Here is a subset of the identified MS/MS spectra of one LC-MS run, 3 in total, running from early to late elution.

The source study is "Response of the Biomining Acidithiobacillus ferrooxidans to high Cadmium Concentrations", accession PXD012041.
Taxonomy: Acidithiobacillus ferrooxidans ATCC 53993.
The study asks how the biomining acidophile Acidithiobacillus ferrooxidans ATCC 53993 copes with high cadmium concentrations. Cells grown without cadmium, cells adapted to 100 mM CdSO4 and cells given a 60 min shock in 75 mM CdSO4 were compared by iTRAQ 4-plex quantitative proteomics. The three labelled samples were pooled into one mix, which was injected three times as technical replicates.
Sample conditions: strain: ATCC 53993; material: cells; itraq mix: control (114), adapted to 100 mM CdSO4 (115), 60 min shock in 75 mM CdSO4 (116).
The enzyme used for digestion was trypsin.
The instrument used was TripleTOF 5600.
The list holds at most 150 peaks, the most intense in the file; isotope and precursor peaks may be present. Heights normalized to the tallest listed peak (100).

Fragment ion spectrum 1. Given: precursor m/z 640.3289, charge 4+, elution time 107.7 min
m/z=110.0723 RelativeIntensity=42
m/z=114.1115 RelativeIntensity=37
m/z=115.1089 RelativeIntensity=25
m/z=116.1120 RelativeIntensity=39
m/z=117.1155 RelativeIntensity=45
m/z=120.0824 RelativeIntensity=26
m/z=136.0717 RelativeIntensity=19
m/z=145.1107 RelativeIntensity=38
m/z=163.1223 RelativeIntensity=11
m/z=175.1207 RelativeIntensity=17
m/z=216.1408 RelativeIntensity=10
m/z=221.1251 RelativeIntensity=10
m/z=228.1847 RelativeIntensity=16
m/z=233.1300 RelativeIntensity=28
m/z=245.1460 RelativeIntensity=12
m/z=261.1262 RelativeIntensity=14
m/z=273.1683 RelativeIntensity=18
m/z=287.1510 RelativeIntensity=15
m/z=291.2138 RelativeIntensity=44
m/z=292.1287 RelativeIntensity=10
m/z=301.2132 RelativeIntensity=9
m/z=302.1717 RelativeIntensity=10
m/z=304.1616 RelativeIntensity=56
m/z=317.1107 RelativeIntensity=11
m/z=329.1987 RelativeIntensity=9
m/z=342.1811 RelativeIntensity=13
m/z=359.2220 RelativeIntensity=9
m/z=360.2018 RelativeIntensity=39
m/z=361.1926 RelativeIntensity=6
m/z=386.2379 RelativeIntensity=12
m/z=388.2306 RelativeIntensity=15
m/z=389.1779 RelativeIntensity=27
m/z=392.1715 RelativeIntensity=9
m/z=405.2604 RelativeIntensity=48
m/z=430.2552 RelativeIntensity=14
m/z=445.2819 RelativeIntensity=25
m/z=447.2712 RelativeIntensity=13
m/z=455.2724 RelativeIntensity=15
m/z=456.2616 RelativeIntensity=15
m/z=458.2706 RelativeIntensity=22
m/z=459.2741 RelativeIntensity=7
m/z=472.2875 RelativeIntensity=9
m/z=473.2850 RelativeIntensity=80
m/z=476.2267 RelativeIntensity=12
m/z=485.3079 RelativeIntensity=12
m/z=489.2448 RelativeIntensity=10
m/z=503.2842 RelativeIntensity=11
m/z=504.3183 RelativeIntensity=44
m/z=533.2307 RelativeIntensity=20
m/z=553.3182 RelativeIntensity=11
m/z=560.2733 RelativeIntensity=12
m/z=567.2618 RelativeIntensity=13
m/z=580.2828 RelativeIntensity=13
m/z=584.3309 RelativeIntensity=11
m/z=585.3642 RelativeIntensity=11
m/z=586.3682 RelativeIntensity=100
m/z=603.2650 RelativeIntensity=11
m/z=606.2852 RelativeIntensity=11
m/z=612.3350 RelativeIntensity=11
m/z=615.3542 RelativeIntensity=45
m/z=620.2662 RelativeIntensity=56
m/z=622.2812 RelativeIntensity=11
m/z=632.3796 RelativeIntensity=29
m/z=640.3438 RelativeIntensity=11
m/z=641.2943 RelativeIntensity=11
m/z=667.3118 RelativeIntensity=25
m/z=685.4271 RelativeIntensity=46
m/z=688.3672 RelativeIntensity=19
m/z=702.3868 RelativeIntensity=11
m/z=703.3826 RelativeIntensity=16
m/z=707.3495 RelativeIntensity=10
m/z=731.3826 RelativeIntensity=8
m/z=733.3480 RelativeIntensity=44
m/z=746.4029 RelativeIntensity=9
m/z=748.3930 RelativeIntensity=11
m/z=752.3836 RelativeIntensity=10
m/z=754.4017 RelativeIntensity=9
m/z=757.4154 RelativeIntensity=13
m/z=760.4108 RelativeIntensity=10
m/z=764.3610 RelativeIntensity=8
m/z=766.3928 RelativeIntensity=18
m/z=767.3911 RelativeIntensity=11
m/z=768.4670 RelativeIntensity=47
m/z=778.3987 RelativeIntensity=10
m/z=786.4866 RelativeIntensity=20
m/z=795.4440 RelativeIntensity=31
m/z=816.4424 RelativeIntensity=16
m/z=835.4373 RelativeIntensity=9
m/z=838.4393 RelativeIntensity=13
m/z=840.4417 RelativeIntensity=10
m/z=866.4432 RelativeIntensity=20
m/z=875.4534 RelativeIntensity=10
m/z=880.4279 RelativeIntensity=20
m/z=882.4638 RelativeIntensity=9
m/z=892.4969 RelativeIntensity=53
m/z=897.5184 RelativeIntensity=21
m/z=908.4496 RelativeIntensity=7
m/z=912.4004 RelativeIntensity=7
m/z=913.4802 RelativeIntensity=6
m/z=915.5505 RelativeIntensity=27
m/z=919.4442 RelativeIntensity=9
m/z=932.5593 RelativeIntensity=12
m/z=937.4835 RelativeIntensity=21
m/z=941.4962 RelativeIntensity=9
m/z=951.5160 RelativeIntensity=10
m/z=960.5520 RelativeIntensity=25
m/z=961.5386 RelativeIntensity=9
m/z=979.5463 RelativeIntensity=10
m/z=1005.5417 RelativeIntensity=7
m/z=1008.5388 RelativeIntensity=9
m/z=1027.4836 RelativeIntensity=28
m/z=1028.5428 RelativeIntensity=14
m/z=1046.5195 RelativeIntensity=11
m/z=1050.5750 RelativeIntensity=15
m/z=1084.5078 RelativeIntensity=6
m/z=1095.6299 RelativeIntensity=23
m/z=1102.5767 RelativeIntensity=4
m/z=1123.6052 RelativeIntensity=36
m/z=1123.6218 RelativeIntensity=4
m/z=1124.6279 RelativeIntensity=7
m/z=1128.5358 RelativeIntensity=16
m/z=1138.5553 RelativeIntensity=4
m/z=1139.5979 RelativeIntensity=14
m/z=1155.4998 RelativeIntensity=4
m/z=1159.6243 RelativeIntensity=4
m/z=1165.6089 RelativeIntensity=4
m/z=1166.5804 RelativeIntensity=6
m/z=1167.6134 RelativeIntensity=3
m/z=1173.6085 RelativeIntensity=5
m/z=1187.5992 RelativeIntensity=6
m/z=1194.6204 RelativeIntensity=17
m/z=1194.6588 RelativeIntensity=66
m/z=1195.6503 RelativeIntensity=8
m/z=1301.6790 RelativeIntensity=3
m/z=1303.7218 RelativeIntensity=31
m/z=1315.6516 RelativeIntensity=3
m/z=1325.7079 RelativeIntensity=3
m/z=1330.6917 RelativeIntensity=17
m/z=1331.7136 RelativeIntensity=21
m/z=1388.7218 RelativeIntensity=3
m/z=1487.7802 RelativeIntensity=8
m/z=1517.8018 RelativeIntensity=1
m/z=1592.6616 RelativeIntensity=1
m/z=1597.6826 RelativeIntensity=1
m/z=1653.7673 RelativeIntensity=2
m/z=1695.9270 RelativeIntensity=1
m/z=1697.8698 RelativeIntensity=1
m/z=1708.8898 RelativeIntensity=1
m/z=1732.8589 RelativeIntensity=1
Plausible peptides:
1) (itraq4)-IAETEK(itraq4)YAHVTFFLSGGDER (near certain, 99%)
Marked peaks: H immonium at 110.0723, reporter at 114.1115, reporter at 115.1089, reporter at 116.1120, reporter at 117.1155, F immonium at 120.0824, whole tag at 145.1107, y1 at 175.1207, y2 at 304.1616, int SGGD at 317.1107, b3 at 458.2706, b3 isotope at 459.2741, y5 at 533.2307, b7-H2O 2+ at 553.3182, y6 at 620.2662, b5 at 688.3672, y7 at 733.3480, b18 3+ at 752.3836, b11-H2O 2+ at 757.4154, y8 at 880.4279, b13 2+ at 913.4802, a6 at 932.5593, b6 at 960.5520, y9 at 1027.4836, a7 at 1095.6299, b7 at 1123.6052, y10 at 1128.5358, b8 at 1194.6588, a9 at 1303.7218, b9 at 1331.7136

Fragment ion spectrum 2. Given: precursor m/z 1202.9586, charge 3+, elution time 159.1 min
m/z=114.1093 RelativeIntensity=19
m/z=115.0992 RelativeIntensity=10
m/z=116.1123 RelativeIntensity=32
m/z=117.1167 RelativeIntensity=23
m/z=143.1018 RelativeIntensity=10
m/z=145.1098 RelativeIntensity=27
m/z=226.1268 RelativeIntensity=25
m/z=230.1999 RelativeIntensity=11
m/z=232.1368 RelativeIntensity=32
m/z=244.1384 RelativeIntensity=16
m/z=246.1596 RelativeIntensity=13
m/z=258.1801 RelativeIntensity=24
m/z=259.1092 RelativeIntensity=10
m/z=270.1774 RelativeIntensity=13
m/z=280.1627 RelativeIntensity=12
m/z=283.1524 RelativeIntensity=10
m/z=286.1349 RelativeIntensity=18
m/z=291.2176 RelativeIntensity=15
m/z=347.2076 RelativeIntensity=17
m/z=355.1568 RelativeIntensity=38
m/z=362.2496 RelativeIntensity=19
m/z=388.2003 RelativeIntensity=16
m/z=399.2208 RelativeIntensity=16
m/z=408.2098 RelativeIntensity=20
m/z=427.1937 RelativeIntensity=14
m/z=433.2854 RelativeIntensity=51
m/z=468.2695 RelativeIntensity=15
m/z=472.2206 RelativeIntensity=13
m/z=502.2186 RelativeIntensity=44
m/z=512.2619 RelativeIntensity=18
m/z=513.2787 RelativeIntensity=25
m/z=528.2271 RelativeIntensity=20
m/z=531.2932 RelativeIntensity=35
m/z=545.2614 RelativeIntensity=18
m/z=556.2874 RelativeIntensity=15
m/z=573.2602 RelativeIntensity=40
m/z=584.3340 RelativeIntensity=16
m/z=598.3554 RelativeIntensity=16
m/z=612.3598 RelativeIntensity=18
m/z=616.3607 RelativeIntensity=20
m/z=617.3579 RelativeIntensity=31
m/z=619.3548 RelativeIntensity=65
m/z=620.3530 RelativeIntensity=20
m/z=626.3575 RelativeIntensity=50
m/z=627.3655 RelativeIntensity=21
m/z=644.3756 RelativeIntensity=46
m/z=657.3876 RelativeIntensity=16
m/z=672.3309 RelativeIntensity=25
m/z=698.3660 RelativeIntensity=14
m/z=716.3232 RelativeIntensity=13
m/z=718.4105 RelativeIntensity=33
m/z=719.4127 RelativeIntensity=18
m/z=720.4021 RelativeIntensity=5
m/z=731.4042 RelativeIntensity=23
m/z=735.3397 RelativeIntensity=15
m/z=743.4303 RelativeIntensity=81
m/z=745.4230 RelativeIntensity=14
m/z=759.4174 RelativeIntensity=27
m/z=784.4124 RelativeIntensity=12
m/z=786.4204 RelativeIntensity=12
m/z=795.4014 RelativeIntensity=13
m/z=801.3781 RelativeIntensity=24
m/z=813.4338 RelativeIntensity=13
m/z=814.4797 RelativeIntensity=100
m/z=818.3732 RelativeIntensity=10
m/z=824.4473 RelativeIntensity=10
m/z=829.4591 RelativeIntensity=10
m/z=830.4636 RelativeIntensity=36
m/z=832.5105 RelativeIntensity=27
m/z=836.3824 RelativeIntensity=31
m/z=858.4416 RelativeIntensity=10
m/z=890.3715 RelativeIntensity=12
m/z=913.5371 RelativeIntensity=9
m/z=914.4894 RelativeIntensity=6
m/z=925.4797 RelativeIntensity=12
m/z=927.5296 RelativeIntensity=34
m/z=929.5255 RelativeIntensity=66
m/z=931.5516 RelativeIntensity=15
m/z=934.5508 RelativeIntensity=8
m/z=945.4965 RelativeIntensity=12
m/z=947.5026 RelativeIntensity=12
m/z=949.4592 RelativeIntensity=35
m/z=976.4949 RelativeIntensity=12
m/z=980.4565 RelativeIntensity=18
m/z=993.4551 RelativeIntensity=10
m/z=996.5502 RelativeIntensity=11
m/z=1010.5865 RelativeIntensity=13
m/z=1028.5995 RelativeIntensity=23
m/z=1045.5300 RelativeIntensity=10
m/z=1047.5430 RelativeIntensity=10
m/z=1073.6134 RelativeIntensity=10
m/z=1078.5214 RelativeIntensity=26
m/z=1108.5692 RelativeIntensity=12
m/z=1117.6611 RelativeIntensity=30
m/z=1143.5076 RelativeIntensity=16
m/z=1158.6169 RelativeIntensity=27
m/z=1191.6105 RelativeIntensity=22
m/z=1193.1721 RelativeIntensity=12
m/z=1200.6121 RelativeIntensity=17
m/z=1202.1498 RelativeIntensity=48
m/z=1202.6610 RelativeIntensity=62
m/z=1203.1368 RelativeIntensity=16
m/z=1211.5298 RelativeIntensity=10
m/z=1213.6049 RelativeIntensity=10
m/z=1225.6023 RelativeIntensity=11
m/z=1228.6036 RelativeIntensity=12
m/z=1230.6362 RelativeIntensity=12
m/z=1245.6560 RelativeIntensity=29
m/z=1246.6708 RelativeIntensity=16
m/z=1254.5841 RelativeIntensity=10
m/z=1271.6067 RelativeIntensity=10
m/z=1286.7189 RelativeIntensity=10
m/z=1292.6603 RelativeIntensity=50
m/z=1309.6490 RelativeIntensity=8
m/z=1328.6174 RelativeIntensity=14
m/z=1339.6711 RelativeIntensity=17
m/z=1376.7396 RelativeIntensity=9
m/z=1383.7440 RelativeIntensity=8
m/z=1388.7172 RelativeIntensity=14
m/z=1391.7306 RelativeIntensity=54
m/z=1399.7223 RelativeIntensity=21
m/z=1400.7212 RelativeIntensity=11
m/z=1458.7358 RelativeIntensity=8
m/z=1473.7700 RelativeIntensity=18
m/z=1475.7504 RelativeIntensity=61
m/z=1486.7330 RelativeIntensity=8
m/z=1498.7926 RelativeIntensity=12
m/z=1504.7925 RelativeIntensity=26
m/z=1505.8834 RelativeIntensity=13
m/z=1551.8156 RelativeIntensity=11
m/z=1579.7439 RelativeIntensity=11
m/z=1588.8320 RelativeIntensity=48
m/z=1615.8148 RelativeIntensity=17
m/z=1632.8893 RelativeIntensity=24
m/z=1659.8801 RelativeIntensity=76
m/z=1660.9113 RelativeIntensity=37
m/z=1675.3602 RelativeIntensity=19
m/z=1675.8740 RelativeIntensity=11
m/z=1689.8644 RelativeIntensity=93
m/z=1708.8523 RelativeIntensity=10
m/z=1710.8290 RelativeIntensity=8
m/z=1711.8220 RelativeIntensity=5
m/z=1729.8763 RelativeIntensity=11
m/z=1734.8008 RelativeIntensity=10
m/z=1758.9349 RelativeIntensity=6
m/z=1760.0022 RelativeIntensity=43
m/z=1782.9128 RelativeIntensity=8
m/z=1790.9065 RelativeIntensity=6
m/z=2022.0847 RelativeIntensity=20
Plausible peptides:
1) (itraq4)-IPQEFAVVEGGELAPVHGQIVTLEITQYPDGR (near certain, 99%)
Marked peaks: reporter at 114.1093, reporter at 116.1123, reporter at 117.1167, whole tag at 145.1098, a1 at 230.1999, y2 at 232.1368, y4-NH3 at 427.1937, b4 at 612.3598, y6 at 735.3397, b5 at 759.4174, b6-NH3 at 813.4338, y7-H2O at 818.3732, b6 at 830.4636, y7 at 836.3824, b7 at 929.5255, y8 at 949.4592, b8-H2O at 1010.5865, b8 at 1028.5995, y19 2+ at 1047.5430, y9 at 1078.5214, y10 at 1191.6105, y11 at 1292.6603, y25 2+ at 1339.6711, y12 at 1391.7306, y13 at 1504.7925, y14-NH3 at 1615.8148, y14 at 1632.8893, y31 2+ at 1675.3602, y31 2+ isotope at 1675.8740, y15 at 1689.8644

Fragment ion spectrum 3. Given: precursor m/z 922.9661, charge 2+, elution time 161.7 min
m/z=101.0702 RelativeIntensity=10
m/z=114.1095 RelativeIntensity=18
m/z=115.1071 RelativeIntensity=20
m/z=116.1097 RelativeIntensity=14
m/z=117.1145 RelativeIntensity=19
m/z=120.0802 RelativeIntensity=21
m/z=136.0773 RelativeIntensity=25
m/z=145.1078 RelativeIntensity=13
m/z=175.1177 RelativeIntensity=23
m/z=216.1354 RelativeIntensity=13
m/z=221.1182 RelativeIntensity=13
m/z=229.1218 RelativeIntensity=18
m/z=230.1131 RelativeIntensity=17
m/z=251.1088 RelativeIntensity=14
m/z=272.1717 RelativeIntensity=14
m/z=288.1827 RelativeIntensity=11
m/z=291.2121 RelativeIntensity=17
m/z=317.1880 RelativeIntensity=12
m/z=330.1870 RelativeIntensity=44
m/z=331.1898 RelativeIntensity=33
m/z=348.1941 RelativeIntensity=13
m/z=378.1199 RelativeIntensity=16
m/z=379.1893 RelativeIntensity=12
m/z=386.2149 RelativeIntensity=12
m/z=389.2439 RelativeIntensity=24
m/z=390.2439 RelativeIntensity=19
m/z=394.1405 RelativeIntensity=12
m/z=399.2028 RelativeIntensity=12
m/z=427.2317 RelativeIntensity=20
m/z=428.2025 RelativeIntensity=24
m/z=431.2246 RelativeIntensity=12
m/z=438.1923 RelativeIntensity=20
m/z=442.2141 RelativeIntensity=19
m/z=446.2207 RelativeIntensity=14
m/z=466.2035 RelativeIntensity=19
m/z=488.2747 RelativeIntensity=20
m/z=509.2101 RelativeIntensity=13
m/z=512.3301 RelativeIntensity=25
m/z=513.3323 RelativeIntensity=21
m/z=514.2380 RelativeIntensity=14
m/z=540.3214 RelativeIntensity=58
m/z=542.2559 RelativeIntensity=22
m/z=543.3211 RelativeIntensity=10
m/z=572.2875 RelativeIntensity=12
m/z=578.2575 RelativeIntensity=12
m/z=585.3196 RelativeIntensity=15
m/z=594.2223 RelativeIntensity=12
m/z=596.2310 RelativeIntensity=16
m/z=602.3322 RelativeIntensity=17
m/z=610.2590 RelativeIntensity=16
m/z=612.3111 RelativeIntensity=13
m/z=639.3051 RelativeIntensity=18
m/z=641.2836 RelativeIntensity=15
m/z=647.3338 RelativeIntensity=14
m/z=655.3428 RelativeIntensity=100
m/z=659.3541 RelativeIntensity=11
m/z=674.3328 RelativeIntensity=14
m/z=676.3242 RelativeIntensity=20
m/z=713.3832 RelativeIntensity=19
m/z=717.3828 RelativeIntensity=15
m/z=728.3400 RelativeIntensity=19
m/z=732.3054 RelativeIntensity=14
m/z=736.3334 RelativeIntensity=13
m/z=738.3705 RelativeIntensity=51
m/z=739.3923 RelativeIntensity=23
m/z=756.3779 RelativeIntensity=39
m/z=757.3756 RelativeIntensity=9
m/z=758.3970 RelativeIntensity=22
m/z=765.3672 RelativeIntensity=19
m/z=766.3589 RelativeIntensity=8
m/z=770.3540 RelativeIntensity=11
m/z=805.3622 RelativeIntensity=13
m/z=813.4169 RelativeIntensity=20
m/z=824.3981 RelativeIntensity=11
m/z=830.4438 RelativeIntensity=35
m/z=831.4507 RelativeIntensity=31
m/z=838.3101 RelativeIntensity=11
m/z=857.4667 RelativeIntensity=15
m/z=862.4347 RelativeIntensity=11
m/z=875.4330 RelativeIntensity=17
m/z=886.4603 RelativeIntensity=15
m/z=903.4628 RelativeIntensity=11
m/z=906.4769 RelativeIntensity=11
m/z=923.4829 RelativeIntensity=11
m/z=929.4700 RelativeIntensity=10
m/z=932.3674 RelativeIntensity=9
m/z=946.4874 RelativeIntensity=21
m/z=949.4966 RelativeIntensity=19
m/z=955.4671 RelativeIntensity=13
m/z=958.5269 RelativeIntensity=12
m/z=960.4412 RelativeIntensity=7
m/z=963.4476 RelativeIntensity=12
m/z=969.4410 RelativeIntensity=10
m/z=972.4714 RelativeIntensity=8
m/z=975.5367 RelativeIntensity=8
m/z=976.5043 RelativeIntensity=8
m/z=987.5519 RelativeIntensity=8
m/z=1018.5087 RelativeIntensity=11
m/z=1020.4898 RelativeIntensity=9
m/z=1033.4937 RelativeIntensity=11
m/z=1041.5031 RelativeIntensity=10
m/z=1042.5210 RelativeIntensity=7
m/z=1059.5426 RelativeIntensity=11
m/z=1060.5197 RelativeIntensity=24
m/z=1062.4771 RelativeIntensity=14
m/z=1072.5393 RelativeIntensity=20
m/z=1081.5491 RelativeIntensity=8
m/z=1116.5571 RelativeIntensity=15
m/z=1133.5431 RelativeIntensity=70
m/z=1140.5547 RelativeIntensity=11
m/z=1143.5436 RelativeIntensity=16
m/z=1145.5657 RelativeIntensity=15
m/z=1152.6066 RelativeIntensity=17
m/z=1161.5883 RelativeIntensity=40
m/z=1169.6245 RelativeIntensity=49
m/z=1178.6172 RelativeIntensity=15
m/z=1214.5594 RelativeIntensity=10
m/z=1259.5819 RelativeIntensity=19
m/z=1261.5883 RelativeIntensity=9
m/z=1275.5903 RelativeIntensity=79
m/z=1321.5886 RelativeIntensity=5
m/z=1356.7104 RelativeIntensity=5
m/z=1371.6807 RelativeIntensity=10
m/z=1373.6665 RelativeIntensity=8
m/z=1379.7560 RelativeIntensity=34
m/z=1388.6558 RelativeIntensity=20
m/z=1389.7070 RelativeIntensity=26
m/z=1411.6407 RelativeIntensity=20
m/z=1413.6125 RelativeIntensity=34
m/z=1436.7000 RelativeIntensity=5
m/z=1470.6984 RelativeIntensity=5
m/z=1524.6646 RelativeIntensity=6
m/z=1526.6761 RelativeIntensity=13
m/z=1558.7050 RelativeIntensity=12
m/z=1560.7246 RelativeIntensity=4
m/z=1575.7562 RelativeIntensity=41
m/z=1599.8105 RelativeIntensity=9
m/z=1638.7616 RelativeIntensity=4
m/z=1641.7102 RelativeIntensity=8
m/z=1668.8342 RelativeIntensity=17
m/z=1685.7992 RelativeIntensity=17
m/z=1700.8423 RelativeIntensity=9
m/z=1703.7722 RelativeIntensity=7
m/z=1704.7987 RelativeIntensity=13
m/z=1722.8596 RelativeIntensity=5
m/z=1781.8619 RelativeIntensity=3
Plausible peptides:
1) (itraq4)-TAC(mmts)PLPPLGMDALSLR (very likely, 90%)
Marked peaks: reporter at 114.1095, reporter at 115.1071, reporter at 116.1097, reporter at 117.1145, whole tag at 145.1078, y1 at 175.1177, b2 at 317.1880, a3 at 438.1923, y9 2+ at 488.2747, y11 2+ at 585.3196, b5 at 676.3242, y14-NH3 2+ at 756.3779, y8 at 862.4347, y9 at 975.5367, y11-NH3 at 1152.6066, y11 at 1169.6245, y13 at 1379.7560, b13 at 1470.6984, y15 at 1599.8105
Looks chimeric with: (itraq4)-AGGPIDTFDDYDLDTQLQWLDTNDNNNVTIR, charge 4, m/z 921.70; its peaks: b3 at 330.1870, b5 at 540.3214, y7 at 830.4438, b8 at 903.4628, y11 at 1275.5903